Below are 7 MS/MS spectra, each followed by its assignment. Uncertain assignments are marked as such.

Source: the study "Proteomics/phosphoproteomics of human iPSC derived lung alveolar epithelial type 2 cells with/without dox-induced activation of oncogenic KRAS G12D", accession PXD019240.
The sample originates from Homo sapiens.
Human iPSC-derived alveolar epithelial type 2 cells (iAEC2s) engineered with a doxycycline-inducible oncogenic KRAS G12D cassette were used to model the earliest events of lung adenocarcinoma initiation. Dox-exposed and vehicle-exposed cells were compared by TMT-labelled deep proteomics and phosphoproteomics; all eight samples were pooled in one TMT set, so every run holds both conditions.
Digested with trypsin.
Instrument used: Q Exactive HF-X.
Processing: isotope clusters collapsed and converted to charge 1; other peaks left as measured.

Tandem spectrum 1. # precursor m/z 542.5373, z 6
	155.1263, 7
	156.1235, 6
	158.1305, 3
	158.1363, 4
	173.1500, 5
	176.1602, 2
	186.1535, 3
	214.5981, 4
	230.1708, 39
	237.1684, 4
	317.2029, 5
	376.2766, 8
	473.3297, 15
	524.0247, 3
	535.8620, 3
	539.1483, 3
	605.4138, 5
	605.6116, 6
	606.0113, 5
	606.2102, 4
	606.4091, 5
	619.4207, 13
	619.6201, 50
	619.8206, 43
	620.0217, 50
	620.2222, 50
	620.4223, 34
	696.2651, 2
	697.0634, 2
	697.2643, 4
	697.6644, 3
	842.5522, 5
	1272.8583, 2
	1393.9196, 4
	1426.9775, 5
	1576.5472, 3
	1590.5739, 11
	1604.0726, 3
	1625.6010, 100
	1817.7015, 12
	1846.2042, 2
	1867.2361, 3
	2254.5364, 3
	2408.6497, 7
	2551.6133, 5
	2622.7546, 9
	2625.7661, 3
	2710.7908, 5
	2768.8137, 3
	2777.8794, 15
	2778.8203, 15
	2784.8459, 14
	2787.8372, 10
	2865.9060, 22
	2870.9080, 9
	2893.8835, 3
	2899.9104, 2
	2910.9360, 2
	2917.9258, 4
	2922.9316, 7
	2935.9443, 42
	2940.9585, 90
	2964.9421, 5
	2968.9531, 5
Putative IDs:
#1 [TMT6plex]-SPAK[TMT6plex]PK[TMT6plex]AVK[TMT6plex]PK[TMT6plex]AAK[TMT6plex]PK[TMT6plex] | good
Formula: C132[13C]28H276N29[15N]7O32 | Mass error: -0.2 ppm | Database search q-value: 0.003 | Source protein: Histone H1.5 (H1-5, P16401) | Organism: Homo sapiens
Interpreted peaks: 1625.6010 is parent^2+, 230.1708 is intact tag, 2777.8794 is b14, 473.3297 is y2, 376.2766 is y1, 2408.6497 is y12, 1426.9775 is y7, 317.2029 is b1, 842.5522 is b4, 237.1684 is y2^2+

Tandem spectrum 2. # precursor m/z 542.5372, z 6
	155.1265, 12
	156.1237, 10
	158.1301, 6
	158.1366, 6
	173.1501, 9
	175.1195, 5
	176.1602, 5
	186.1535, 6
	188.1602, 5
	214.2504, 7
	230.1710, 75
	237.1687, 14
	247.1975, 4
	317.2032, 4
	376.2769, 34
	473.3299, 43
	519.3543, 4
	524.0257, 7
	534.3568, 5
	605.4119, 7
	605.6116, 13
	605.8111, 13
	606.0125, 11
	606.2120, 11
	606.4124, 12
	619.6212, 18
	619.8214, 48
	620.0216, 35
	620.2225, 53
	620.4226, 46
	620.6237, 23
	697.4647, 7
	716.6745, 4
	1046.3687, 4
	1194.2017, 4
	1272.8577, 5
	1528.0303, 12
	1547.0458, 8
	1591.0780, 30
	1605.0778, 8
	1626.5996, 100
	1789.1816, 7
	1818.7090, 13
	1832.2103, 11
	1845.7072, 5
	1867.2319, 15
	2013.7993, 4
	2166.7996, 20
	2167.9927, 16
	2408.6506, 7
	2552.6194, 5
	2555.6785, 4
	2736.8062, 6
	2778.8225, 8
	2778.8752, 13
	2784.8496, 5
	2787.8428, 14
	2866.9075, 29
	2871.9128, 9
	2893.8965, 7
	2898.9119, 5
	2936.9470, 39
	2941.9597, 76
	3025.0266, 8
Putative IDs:
#1 [TMT6plex]-SPAK[TMT6plex]PK[TMT6plex]AVK[TMT6plex]PK[TMT6plex]AAK[TMT6plex]PK[TMT6plex] | fair
Interpreted peaks: 230.1710 is intact tag, 473.3299 is y2, 376.2769 is y1, 237.1687 is y2^2+, 2408.6506 is y12, 317.2032 is b1

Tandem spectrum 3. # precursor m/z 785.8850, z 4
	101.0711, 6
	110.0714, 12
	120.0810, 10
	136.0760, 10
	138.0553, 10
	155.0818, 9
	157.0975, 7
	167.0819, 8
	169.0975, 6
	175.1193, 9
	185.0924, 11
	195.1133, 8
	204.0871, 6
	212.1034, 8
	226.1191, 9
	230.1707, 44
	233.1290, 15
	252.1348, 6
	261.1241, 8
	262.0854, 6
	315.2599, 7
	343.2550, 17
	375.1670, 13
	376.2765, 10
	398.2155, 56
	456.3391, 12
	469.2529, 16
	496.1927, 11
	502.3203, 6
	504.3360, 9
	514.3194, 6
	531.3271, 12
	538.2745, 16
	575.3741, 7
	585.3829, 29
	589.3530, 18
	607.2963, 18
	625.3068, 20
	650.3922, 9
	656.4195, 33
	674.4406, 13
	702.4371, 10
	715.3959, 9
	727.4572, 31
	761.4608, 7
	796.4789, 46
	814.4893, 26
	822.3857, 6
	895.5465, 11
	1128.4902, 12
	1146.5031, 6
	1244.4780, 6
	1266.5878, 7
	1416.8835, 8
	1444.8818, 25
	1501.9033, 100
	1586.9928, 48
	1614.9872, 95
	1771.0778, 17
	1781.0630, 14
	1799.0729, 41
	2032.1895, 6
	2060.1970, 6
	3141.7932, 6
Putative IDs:
#1 [TMT6plex]-LLEAASVSSK[TMT6plex]GLPSPYNM[Oxidation]S[Phospho]SAPGS[Phospho]R | speculative
#2 [TMT6plex]-LLEAASVSSK[TMT6plex]GLPSPYNM[Oxidation]SS[Phospho]APGS[Phospho]R | speculative
#3 [TMT6plex]-LLEAASVSSK[TMT6plex]GLPSPY[Phospho]NM[Oxidation]SSAPGS[Phospho]R | speculative
#4 [TMT6plex]-LLEAASVSSK[TMT6plex]GLPS[Phospho]PYNM[Oxidation]SSAPGS[Phospho]R | speculative
Too few site-determining ions to place the modification firmly.
Source protein: Desmoplakin (DSP, P15924) | Organism: Homo sapiens
Interpreted peaks (first sequence): 1501.9033 is b11, 1614.9872 is b12, 398.2155 is y4-H3PO4, 1586.9928 is a12, 796.4789 is b6-H2O, 230.1707 is intact tag, 1799.0729 is b14, 656.4195 is b4, 727.4572 is b5, 585.3829 is b3, 814.4893 is b6, 1444.8818 is b10, 589.3530 is int(SSK[TMT6plex]G), 1771.0778 is a14, 343.2550 is b1, 469.2529 is y5-H3PO4, 233.1290 is int(PY-CO), 1781.0630 is b14-H2O, 375.1670 is int(PYN), 456.3391 is b2, 895.5465 is b7-H2O, 496.1927 is y4, 185.0924 is int(PS), 136.0760 is imm Y, 155.0818 is int(PG), 175.1193 is y1, 226.1191 is int(APG), 167.0819 is int(PS-H2O), 261.1241 is int(PY), 1416.8835 is a10, 157.0975 is int(PS-CO), 315.2599 is a1, 262.0854 is int(NM[Oxidation]), 502.3203 is int(SK[TMT6plex]G), 169.0975 is int(AP), 1244.4780 is y11-H3PO4

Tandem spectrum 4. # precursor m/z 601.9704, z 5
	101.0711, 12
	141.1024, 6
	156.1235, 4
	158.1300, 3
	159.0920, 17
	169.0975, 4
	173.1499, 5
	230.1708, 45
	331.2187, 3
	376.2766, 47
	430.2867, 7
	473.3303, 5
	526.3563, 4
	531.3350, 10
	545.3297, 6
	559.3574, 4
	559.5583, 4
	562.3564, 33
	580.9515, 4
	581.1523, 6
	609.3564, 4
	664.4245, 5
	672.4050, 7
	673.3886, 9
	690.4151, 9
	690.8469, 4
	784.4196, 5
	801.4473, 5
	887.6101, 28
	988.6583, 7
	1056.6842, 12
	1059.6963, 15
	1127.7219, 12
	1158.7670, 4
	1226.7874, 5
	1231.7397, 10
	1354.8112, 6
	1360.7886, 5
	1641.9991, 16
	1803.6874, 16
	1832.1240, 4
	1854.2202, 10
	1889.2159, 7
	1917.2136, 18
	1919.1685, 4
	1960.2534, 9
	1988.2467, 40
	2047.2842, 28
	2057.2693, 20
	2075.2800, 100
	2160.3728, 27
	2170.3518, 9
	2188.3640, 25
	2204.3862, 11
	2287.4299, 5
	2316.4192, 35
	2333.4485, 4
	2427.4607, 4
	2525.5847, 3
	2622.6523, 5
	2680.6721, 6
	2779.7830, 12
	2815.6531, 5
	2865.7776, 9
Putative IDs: no peptide assigned

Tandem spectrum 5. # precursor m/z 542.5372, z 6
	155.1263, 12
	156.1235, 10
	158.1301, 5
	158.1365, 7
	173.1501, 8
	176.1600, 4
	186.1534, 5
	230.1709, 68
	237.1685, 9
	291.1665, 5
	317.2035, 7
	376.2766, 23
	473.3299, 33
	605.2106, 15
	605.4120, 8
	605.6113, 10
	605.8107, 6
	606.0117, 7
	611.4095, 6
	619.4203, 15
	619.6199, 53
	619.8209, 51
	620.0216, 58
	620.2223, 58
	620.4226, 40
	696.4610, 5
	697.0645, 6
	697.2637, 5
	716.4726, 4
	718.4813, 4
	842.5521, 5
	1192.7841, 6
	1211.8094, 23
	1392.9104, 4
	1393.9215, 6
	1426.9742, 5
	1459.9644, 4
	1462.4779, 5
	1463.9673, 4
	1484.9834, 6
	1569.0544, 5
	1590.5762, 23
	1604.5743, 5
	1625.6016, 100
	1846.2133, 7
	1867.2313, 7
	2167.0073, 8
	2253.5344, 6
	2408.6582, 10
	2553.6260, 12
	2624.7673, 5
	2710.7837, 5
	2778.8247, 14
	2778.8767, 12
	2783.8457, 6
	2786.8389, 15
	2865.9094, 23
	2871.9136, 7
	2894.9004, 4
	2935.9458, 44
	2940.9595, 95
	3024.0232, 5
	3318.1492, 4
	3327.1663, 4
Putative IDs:
#1 [TMT6plex]-SPAK[TMT6plex]PK[TMT6plex]AVK[TMT6plex]PK[TMT6plex]AAK[TMT6plex]PK[TMT6plex] | good
Formula: C132[13C]28H276N29[15N]7O32 | Mass error: -0.4 ppm | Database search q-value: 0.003 | Source protein: Histone H1.5 (H1-5, P16401) | Organism: Homo sapiens
Interpreted peaks: 1625.6016 is parent^2+, 230.1709 is intact tag, 473.3299 is y2, 376.2766 is y1, 2408.6582 is y12, 237.1685 is y2^2+, 317.2035 is b1, 1426.9742 is y7, 842.5521 is b4

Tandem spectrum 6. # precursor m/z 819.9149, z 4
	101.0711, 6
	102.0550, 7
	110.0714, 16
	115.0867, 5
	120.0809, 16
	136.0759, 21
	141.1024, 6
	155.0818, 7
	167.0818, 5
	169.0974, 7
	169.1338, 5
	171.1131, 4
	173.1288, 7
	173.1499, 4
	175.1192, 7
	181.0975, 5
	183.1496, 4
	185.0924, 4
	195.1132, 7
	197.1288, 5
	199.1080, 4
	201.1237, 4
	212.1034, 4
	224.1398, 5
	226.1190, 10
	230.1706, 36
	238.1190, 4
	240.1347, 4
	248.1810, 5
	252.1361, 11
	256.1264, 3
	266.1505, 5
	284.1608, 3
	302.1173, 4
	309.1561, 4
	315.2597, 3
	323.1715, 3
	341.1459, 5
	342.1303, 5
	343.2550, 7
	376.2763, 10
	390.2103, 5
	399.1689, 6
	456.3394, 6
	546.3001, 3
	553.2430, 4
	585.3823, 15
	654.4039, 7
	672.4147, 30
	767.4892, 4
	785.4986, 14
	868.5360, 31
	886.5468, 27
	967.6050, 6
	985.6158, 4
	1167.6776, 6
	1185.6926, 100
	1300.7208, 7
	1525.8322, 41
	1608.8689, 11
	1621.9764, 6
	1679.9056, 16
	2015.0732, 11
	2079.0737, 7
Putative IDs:
#1 [TMT6plex]-ILESITVSS[Phospho]LM[Oxidation]AT[Phospho]PQDPK[TMT6plex]GQGVGTGR | tentative
#2 [TMT6plex]-ILESITVS[Phospho]SLM[Oxidation]AT[Phospho]PQDPK[TMT6plex]GQGVGTGR | tentative
Too few site-determining ions to place the modification firmly.
Source protein: Inner centromere protein (INCENP, Q9NQS7) | Organism: Homo sapiens
Interpreted peaks (first sequence): 1185.6926 is y10, 1525.8322 is y13, 230.1706 is intact tag, 868.5360 is b6-H2O, 672.4147 is b4, 886.5468 is b6, 1679.9056 is y15-H3PO4, 585.3823 is b3, 785.4986 is b5, 1608.8689 is y14-H3PO4, 226.1190 is int(PQ), 343.2550 is b1, 102.0550 is imm E, 1300.7208 is y11, 175.1192 is y1, 173.1288 is int(SI-CO), 654.4039 is b4-H2O, 101.0711 is imm Q, 967.6050 is b7-H2O, 1167.6776 is y10-H2O, 456.3394 is b2, 390.2103 is y4, 341.1459 is int(PQD), 201.1237 is int(SI), 985.6158 is b7, 767.4892 is b5-H2O, 546.3001 is y6, 315.2597 is a1

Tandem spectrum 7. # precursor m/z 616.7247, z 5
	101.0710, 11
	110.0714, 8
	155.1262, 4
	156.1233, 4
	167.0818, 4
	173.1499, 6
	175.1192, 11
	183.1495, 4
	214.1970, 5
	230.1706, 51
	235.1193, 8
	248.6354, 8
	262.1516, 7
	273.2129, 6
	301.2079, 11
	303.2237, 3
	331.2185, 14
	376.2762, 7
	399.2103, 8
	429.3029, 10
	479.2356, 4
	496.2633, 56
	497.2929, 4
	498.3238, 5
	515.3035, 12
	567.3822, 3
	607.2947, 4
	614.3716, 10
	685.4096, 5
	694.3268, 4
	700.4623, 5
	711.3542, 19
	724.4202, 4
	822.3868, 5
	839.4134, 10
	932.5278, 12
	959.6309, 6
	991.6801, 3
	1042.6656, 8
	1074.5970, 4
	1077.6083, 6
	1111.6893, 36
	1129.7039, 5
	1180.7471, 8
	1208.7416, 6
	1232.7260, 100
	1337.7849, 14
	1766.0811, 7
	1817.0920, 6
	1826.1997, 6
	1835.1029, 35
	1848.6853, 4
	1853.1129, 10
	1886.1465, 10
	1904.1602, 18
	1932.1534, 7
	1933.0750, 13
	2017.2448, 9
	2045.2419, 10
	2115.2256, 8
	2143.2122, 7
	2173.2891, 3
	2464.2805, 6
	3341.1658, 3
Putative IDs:
#1 [TMT6plex]-TPSVAK[TMT6plex]S[Phospho]PEAK[TMT6plex]S[Phospho]PLQSQPHSR | firm
Formula: C119[13C]12H220N33[15N]3O44P2 | Mass error: -0.1 ppm | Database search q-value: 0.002 | Source protein: Ena/VASP-like protein (EVL, Q9UI08) | Organism: Homo sapiens
Interpreted peaks: 496.2633 is y4, 230.1706 is intact tag, 1111.6893 is b7-H3PO4, 711.3542 is y6, 331.2185 is b1, 1337.7849 is b9-H3PO4, 1933.0750 is b12-H3PO4, 515.3035 is b3, 932.5278 is b11^2+, 101.0710 is imm Q, 175.1192 is y1, 614.3716 is b4, 429.3029 is int(AK[TMT6plex]), 839.4134 is y7, 1042.6656 is b6, 110.0714 is imm H, 248.6354 is y4^2+, 235.1193 is int(PH), 399.2103 is y3, 262.1516 is y2, 1766.0811 is b11-H3PO4, 2143.2122 is b14-H3PO4, 1208.7416 is b8-H3PO4, 685.4096 is b5, 822.3868 is y7-NH3, 479.2356 is y4-NH3, 607.2947 is y5-NH3, 694.3268 is y6-NH3, 497.2929 is b3-H2O, 303.2237 is a1